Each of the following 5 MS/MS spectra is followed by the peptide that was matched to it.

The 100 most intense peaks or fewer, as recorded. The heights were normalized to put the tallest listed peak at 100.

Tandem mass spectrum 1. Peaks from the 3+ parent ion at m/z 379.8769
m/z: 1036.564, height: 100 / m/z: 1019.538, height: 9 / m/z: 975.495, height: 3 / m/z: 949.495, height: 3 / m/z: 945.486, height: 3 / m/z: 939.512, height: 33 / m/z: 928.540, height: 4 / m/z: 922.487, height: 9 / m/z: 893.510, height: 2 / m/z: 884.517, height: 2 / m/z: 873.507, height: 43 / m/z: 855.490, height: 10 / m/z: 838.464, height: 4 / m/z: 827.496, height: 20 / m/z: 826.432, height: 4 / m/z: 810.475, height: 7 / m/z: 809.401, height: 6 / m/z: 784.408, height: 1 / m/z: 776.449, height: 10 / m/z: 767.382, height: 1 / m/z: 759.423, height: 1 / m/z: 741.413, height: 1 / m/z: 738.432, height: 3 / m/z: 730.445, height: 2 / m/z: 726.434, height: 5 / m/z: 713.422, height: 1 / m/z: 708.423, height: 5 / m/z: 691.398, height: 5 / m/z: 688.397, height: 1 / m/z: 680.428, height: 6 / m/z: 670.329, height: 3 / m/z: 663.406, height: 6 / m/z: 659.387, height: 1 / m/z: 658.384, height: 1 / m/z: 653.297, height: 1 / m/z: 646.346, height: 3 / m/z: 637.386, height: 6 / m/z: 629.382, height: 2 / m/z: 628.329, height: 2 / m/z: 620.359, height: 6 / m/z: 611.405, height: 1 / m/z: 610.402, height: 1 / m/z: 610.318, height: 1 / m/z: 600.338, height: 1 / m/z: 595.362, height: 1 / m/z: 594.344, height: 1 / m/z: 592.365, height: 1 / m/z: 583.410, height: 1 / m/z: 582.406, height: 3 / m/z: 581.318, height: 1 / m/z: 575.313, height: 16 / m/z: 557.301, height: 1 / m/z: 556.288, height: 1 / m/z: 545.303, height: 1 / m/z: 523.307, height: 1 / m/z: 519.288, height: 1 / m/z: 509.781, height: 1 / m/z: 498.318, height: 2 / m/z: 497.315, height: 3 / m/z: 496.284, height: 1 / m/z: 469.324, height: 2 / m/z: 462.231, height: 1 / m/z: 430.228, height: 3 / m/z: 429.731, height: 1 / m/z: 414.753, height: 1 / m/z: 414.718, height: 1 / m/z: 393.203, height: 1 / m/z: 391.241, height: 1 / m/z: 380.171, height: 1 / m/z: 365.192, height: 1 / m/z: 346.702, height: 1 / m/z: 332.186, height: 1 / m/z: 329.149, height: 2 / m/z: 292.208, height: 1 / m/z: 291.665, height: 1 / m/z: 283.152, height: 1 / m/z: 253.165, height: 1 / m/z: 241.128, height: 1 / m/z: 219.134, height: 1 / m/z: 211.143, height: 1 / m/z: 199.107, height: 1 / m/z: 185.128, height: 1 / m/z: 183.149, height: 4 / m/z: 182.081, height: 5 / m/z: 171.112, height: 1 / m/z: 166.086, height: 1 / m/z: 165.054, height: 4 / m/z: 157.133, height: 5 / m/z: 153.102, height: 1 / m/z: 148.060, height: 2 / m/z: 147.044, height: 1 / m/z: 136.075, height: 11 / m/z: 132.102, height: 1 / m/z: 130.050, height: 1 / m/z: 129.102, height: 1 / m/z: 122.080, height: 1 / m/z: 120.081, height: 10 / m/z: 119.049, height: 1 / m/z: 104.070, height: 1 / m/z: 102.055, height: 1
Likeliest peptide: TPIRNRAFY
Estimated probability: 99%
Next best: none found
Modified residues: none | Calculated monoisotopic mass: 1136.6091 Da | Precursor mass error: -0.2 ppm | Protein match: PDZ and LIM domain protein 7 (PDLIM7, Q9NR12) | Residues the ladder does not order: none
Marked peaks:
120.081 → imm(F)
136.075 → imm(Y)
171.112 → a2
182.081 → y1
183.149 → internal PI-CO
199.107 → b2
211.143 → internal PI
329.149 → y2
556.288 → y4
637.386 → internal PIRNR
653.297 → y5-NH3
670.329 → y5
708.423 → internal PIRNRA
738.432 → b6
809.401 → y6-NH3
826.432 → y6
922.487 → y7-NH3
939.512 → y7
1019.538 → y8-NH3
1036.564 → y8

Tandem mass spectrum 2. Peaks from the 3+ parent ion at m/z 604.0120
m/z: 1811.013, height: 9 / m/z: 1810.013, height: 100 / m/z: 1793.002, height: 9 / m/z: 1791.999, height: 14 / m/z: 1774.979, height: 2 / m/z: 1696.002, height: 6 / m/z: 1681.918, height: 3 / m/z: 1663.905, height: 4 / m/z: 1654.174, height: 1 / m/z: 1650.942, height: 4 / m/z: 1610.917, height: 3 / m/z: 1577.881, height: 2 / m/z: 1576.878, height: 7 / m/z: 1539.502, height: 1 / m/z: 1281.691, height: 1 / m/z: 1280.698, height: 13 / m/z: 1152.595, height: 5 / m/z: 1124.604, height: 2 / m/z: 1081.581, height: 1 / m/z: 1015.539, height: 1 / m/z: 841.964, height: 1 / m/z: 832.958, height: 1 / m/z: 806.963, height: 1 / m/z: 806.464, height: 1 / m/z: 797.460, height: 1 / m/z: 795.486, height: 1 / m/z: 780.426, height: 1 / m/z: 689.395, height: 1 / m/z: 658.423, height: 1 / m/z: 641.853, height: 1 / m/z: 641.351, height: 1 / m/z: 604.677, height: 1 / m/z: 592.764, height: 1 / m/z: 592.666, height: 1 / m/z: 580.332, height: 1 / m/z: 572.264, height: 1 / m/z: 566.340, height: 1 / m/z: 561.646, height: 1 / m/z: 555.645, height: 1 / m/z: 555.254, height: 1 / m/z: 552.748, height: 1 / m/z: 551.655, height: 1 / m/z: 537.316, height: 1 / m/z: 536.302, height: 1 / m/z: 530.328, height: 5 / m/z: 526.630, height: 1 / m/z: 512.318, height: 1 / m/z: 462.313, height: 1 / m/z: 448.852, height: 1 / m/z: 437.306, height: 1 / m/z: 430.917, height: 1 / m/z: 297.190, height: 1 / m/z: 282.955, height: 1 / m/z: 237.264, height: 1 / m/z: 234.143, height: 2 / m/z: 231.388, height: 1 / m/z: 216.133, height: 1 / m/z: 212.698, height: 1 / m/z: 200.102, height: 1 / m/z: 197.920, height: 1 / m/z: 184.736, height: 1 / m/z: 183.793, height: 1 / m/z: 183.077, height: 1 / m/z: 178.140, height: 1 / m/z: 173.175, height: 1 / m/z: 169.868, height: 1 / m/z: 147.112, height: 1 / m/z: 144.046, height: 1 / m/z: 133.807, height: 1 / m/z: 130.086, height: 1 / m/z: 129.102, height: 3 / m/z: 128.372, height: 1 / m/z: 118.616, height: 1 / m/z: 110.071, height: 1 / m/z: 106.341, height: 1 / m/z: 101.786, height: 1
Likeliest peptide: AQGQRKFQAHKPAKSK
Estimated probability: 90%
Next best: none found
Modified residues: none | Calculated monoisotopic mass: 1809.0122 Da | Precursor mass error: +1.1 ppm | Protein match: Leydig cell tumor 10 kDa protein homolog (C19orf53, Q9UNZ5) | Residues the ladder does not order: G3-A9, P12-K14
Marked peaks:
110.071 → imm(H)
129.102 → y1-H2O
130.086 → y1-NH3
147.112 → y1
183.077 → b2-NH3
200.102 → b2
216.133 → y2-H2O
234.143 → y2
297.190 → internal KPA
512.318 → y5-H2O
530.328 → y5
580.332 → y15³⁺
658.423 → y6
780.426 → b14-NH3²⁺
795.486 → y7
1015.539 → b9
1124.604 → a10
1152.595 → b10
1280.698 → b11
1281.691 → b11+i
1576.878 → b14
1577.881 → b14+i
1610.917 → y14
1663.905 → b15
1810.013 → parent
1811.013 → parent+i

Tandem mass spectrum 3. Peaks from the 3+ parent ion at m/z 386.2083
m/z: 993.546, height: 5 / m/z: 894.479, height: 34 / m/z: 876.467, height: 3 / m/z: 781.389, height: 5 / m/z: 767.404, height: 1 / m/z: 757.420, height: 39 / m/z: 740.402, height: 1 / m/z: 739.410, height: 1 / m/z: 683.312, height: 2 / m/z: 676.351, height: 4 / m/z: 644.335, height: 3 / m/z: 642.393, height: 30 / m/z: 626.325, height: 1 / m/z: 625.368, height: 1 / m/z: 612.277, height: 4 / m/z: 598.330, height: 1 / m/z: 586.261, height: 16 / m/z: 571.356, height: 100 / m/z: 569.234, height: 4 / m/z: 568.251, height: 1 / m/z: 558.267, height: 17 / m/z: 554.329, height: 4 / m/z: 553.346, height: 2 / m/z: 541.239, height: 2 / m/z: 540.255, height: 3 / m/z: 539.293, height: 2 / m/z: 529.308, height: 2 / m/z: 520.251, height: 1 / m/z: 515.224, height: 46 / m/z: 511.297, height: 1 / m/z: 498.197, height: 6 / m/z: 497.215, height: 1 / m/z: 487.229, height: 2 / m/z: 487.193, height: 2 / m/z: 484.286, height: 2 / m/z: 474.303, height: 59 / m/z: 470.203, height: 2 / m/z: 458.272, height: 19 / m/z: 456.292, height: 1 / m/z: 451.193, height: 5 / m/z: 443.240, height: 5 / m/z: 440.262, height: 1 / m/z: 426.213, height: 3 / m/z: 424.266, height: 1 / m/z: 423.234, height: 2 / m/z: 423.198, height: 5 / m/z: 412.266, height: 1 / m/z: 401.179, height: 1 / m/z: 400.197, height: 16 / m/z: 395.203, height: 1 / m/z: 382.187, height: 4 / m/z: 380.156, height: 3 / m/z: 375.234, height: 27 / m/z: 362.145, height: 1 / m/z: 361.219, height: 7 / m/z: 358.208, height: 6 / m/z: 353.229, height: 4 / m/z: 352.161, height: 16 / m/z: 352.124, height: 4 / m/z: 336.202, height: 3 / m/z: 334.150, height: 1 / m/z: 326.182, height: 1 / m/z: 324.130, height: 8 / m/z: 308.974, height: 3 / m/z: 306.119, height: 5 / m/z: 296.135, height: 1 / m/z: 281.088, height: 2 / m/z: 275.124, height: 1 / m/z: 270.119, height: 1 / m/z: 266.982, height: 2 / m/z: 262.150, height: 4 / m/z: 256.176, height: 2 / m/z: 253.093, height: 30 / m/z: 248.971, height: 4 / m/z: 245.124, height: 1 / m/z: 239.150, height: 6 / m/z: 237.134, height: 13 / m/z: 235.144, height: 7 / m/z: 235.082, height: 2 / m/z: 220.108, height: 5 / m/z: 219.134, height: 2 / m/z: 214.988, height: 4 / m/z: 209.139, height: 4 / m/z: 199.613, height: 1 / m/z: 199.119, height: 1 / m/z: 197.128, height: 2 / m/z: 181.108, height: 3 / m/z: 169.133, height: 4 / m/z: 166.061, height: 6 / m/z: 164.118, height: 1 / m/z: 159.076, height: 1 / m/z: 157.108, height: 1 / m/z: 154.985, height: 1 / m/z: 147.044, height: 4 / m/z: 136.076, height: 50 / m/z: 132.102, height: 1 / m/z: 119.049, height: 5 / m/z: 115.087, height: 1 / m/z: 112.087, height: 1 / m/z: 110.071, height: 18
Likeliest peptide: YVHDAPVRSL
Estimated probability: 99%
Next best: none found
Modified residues: none | Calculated monoisotopic mass: 1155.6037 Da | Precursor mass error: -0.5 ppm | Protein match: Interleukin-1 beta (IL1B, P01584) | Residues the ladder does not order: none
Marked peaks:
110.071 → imm(H)
112.087 → imm(R-NH3)
132.102 → y1
136.076 → imm(Y)
169.133 → internal PV-CO
197.128 → internal PV
209.139 → internal VH-CO
219.134 → y2
235.144 → a2
237.134 → internal VH
253.093 → internal HD
256.176 → internal VR
324.130 → internal HDA
352.161 → internal VHD
353.229 → internal PVR
358.208 → y3-NH3
375.234 → y3
382.187 → b3-H2O
400.197 → b3
423.198 → internal VHDA
424.266 → internal APVR
440.262 → internal PVRS
456.292 → y4-H2O
474.303 → y4
487.229 → a4
497.215 → b4-H2O
515.224 → b4
553.346 → y5-H2O
554.329 → y5-NH3
558.267 → a5
568.251 → b5-H2O
571.356 → y5
586.261 → b5
625.368 → y6-NH3
642.393 → y6
683.312 → b6
739.410 → y7-H2O
757.420 → y7
876.467 → y8-H2O
894.479 → y8
993.546 → y9

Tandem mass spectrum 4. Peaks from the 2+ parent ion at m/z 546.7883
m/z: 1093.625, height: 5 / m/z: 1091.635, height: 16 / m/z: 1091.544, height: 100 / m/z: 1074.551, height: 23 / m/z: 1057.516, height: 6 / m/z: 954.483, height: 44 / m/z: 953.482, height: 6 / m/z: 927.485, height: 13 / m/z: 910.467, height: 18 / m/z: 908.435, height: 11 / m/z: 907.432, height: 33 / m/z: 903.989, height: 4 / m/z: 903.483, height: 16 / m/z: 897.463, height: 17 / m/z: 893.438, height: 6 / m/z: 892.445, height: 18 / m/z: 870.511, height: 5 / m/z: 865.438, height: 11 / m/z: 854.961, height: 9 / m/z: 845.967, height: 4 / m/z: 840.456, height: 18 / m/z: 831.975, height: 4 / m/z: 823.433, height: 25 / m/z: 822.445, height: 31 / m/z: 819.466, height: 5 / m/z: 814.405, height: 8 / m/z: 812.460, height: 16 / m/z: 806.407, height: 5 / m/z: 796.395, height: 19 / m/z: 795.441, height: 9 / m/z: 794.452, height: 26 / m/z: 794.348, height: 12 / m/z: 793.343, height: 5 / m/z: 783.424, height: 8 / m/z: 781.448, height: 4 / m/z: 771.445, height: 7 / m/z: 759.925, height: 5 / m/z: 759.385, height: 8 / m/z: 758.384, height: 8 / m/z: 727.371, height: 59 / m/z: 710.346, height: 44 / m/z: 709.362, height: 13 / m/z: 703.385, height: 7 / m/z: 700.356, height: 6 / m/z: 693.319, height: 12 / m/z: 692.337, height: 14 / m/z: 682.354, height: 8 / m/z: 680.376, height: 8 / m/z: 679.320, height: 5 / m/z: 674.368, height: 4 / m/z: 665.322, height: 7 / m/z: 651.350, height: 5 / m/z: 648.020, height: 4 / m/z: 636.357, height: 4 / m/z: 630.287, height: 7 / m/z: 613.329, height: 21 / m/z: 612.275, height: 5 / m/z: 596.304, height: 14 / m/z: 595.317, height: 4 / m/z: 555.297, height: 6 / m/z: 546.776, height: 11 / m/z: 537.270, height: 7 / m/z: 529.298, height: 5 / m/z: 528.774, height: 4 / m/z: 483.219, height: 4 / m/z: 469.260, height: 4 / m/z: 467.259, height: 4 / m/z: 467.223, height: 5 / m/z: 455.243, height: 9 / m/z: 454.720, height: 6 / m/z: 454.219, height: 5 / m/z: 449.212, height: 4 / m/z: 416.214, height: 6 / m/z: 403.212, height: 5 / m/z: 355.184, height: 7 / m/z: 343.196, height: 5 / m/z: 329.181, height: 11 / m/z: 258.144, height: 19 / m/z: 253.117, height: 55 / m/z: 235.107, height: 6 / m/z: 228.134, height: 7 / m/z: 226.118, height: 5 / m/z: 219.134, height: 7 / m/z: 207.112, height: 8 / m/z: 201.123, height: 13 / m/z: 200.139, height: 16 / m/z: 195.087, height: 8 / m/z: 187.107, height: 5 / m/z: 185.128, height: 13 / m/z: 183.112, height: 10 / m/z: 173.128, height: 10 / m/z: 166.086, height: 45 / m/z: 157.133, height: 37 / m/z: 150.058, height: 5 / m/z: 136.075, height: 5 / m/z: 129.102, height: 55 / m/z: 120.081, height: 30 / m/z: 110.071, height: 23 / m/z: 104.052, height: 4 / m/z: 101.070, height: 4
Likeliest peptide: QVKQENISF
Estimated probability: 99%
Next best: none found
Modified residues: none | Calculated monoisotopic mass: 1091.5611 Da | Precursor mass error: +0.8 ppm | Protein match: Ras-responsive element-binding protein 1 (RREB1, Q92766) | Residues the ladder does not order: Q1-V2, K3-E5
Marked peaks:
101.070 → a1
120.081 → imm(F)
166.086 → y1
200.139 → a2
228.134 → b2
235.107 → y2-H2O
253.117 → y2
355.184 → b6-H2O²⁺
455.243 → b8-H2O²⁺
467.259 → b4-NH3
595.317 → b5-H2O
596.304 → b5-NH3
613.329 → b5
709.362 → b6-H2O
710.346 → b6-NH3
727.371 → b6
812.460 → a7
822.445 → b7-H2O
823.433 → b7-NH3
840.456 → b7
865.438 → y7
910.467 → b8-NH3
927.485 → b8

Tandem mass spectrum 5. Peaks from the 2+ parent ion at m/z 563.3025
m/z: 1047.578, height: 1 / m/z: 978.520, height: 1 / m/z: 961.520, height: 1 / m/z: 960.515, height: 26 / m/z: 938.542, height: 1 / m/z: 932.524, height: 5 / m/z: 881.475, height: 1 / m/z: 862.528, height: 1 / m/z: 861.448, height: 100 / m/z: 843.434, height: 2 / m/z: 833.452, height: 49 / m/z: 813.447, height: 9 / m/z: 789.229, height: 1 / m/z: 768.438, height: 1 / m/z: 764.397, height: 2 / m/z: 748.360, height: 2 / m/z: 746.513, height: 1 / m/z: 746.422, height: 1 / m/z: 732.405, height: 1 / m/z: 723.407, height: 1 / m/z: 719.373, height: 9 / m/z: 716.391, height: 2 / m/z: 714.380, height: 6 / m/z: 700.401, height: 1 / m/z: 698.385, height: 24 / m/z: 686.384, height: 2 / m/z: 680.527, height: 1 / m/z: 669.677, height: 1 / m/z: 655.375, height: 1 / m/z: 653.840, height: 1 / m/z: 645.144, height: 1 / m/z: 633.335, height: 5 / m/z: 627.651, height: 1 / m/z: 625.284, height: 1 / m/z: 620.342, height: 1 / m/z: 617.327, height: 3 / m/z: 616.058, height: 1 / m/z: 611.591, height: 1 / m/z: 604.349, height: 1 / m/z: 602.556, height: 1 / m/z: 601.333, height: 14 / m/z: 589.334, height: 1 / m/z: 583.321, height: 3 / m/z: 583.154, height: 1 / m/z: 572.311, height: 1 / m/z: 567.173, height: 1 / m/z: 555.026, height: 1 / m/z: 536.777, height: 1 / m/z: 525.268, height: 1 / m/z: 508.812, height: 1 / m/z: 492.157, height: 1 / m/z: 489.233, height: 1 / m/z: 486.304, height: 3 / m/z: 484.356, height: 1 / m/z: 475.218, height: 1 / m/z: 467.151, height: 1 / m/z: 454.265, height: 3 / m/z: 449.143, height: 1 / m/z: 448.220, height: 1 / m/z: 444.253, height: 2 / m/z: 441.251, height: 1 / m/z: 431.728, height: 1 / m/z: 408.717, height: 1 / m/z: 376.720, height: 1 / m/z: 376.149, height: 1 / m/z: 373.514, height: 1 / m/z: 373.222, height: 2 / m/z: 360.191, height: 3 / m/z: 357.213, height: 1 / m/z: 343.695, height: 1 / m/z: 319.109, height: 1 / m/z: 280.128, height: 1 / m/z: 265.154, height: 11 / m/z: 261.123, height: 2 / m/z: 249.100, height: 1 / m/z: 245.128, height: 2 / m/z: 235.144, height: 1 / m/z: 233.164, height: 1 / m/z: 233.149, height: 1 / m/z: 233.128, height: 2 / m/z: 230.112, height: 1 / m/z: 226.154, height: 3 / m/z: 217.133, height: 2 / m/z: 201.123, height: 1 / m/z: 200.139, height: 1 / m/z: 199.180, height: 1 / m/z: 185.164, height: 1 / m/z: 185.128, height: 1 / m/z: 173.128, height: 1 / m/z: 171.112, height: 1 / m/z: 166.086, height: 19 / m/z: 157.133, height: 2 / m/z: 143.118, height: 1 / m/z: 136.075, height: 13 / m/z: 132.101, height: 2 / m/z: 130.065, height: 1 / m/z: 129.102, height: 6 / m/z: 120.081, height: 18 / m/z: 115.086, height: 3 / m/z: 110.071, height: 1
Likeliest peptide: FPKIDPYVF
Estimated probability: 99%
Next best: none found
Modified residues: none | Calculated monoisotopic mass: 1124.5906 Da | Precursor mass error: -0.2 ppm | Protein match: Cytosolic phospholipase A2 (PLA2G4A, P47712) | Residues the ladder does not order: none
Marked peaks:
120.081 → imm(F)
136.075 → imm(Y)
166.086 → y1
217.133 → a2
226.154 → internal PK
233.128 → internal PY-CO
235.144 → b4-NH3²⁺
245.128 → b2
261.123 → internal PY
265.154 → y2
357.213 → internal KID
360.191 → internal PYV
373.222 → b3
376.149 → internal DPY
454.265 → internal PKID
475.218 → internal DPYV
486.304 → b4
489.233 → internal IDPY
525.268 → y4
583.321 → b5-H2O
601.333 → b5
698.385 → b6
714.380 → internal PKIDPY
833.452 → a7
843.434 → b7-H2O
861.448 → b7
881.475 → y7
932.524 → a8
960.515 → b8
961.520 → b8+i
978.520 → y8

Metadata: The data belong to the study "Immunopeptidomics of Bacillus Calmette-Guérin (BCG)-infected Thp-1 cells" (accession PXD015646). PMA-differentiated THP-1 cells infected with BCG-GFP; lysis, immunoprecipitation with W6/32 (HLA class I), acid elution, RP-HPLC cleanup into two pooled fractions (odd/even); nanoLC-MS/MS on Orbitrap Fusion Lumos, HCD, searched with no enzyme specificity. The peptides were measured without protease digestion. The instrument used was Orbitrap Fusion Lumos.